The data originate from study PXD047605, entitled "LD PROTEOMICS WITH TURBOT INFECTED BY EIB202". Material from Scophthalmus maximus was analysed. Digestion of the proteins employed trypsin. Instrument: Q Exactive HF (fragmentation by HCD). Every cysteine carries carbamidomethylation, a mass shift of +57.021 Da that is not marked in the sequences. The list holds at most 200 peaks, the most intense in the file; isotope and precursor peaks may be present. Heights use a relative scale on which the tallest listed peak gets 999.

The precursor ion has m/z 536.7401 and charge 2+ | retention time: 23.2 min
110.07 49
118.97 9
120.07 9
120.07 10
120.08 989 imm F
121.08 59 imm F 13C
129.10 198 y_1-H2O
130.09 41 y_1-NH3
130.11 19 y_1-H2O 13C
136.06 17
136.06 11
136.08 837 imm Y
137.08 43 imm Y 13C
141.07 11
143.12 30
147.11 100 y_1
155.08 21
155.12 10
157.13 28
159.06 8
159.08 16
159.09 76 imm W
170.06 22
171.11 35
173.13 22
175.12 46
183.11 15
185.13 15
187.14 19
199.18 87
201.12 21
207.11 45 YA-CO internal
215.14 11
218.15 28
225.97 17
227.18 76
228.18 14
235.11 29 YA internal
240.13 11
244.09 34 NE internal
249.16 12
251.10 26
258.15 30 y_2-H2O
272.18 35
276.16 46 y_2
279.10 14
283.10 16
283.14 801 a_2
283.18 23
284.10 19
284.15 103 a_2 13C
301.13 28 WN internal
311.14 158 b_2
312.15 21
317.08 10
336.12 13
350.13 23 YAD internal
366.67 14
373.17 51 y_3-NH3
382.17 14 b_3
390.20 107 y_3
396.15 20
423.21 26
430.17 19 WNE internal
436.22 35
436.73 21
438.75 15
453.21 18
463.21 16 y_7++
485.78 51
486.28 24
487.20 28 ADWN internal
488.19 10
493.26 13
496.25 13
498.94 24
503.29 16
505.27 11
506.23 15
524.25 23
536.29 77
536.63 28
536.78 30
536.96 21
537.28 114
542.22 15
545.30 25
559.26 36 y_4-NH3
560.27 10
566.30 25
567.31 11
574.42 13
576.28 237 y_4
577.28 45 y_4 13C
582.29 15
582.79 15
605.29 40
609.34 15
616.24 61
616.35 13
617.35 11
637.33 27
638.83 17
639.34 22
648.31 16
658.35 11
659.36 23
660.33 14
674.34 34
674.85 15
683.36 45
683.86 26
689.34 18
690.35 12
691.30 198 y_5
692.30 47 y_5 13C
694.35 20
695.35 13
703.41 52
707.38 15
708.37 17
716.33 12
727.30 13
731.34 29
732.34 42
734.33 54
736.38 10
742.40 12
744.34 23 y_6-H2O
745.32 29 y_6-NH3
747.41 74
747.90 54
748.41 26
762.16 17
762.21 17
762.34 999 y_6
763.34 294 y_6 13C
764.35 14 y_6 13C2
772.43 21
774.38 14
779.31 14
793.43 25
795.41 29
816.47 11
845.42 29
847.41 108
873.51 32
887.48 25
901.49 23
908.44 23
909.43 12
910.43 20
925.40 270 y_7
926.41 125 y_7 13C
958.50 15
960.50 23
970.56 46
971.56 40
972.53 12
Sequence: FYADWNEK [confident, 99%]
Modified residues: none | Chemical formula: C51H65N11O15 | Error: -0.5 ppm | Explained intensity: 67% | Bond coverage: 7 of 7 | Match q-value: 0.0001 | Neutral mass: 1071.466 Da | Residues the ladder does not order: none